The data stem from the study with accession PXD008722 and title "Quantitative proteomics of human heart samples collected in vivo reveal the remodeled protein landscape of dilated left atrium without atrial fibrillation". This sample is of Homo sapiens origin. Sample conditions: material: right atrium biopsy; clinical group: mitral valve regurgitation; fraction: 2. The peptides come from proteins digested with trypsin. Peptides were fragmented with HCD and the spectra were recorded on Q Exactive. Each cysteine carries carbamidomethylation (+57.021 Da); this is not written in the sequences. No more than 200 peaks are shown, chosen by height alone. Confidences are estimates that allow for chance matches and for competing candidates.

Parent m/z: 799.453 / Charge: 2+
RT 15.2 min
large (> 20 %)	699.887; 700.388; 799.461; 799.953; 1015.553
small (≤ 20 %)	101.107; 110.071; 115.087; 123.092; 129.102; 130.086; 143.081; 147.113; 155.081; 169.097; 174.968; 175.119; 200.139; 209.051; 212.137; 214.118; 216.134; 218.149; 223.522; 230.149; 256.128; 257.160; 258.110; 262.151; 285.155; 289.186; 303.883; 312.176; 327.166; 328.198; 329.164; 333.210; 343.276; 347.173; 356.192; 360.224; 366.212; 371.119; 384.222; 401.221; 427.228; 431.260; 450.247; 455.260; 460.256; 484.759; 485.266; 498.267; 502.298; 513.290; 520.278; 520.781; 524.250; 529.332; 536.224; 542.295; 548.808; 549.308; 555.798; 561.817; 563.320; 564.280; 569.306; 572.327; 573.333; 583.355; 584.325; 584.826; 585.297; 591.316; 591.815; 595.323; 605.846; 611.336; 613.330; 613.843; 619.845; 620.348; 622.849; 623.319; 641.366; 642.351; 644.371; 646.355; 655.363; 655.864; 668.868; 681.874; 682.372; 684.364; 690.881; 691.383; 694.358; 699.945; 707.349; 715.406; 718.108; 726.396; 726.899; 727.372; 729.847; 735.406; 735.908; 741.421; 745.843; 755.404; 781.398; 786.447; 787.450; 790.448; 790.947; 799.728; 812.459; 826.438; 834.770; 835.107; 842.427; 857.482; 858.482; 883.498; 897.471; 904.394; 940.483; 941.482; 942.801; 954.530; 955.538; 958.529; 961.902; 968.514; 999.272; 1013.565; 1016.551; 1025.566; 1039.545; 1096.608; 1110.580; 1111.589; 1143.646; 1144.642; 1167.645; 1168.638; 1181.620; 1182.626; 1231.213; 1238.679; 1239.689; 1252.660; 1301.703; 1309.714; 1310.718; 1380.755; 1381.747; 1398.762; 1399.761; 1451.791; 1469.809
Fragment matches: y1 +K = 147.113, y2 +A = 218.149, y3 +A = 289.186, y4 +A = 360.224, y5 +A = 431.260, y6 +A = 502.298, y7 +A = 573.333, y8 +A = 644.371, y9 +A = 715.406, y10 +A = 786.447, y11 +A = 857.482, y12 +T = 958.529, y13 +G = 1015.553, y14 +K = 1143.646, y14++ = 572.327, y15++ +T = 622.849, y16 +G = 1301.703, y17 +P = 1398.762, y17++ = 699.887, y18 +A = 1469.809, y18++ = 735.406, b2 +KA = 200.139, b5 +PGT = 455.260, b6 +K = 583.355, b8 +GT = 741.421, b9 +A = 812.459, b10 +A = 883.498, b11 +A = 954.530, b12 +A = 1025.566, b12++ = 513.290, b13 +A = 1096.608, b13++ = 548.808, b14 +A = 1167.645, b14++ = 584.325, b15 +A = 1238.679, b15++ = 619.845, b16 +A = 1309.714, b16++ = 655.363, b17 +A = 1380.755, b17++ = 690.881, b18 +A = 1451.791, b18++ = 726.396, y1-H2O = 129.102, y1-NH3 = 130.086, y14-H2O++ = 563.320, y15-H2O++ = 613.843, y16-H2O++ = 642.351, b15-NH3++ = 611.336, b16-H2O++ = 646.355, b17-H2O++ = 681.874, a1 = 101.107, prec-H2O++ = 790.448, int(AA-CO) = 115.087, int(AA) = 143.081, int(PG) = 155.081, int(AP) = 169.097, int(TK-H2O) = 212.137, int(AAA) = 214.118, int(TK) = 230.149, int(PGT) = 256.128, int(AAAA) = 285.155, int(APGT) = 327.166, int(PGTK) = 384.222, int(PGTKGT) = 542.295, b13++ iso1 = 549.308, b14++ iso1 = 584.826, b15++ iso1 = 620.348, b16++ iso1 = 655.864, b17-H2O++ iso1 = 682.372, b17++ iso1 = 691.383, y17++ iso1 = 700.388, b18++ iso1 = 726.899, y18++ iso1 = 735.908, y10 iso1 = 787.450, prec-H2O++ iso1 = 790.947, y11 iso1 = 858.482, b11 iso1 = 955.538, y13 iso1 = 1016.551, y14 iso1 = 1144.642, b14 iso1 = 1168.638, b15 iso1 = 1239.689, b16 iso1 = 1310.718, b17 iso1 = 1381.747, y17 iso1 = 1399.761
Likeliest peptide: KAPGTKGTAAAAAAAAAAK
ID confidence: 99%
Close rivals: n/a
Calculated mass: 1596.8948 Da
Matched intensity: 62%
Bonds covered: 18 of 18
Protein: Large ribosomal subunit protein eL14 (RPL14, P50914)
Protein's organism: Homo sapiens
Observed mass: 1596.891 Da